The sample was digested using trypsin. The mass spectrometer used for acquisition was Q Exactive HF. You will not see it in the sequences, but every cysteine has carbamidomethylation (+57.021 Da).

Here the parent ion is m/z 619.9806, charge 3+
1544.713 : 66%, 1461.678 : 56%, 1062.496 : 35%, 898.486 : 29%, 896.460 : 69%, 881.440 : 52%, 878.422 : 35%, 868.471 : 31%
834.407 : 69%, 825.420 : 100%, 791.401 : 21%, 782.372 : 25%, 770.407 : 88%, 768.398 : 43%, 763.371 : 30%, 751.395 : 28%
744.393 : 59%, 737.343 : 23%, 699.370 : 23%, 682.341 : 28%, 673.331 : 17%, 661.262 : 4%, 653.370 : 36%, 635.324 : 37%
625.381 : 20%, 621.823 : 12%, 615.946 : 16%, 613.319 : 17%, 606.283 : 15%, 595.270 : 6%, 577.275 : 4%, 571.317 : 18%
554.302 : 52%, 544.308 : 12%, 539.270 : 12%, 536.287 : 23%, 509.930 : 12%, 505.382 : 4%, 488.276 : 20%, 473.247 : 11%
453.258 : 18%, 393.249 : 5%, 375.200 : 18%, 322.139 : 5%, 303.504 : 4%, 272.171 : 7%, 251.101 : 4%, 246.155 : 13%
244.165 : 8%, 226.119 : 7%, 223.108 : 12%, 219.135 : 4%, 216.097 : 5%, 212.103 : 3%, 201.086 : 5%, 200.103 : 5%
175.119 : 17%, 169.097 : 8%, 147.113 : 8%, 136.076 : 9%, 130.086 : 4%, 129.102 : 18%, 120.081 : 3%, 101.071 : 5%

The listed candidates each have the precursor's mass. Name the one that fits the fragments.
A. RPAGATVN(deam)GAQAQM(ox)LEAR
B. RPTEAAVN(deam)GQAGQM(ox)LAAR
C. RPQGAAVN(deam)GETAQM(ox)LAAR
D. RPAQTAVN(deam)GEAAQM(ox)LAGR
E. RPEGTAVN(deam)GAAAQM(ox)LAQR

Which one? A, RPAGATVN(deam)GAQAQM(ox)LEAR. Matched ions (b and y): 13 for A, 3 for B, 3 for C, 4 for D and 1 for E.

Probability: 99%
Labelled peaks: y1 = 175.119, y2 = 246.155, y3 = 375.200, y4 = 488.276, y5 = 635.324, y6 = 763.371, y7 = 834.407, b5 = 453.258, b6 = 554.302, b7 = 653.370, b8 = 768.398, b9 = 825.420, b10 = 896.460, y5-CH4SO = 571.317, b6-H2O = 536.287, b12-H2O^2+ = 539.270, internal-AGA = 200.103, internal-PAG = 226.119, Imm-Q = 101.071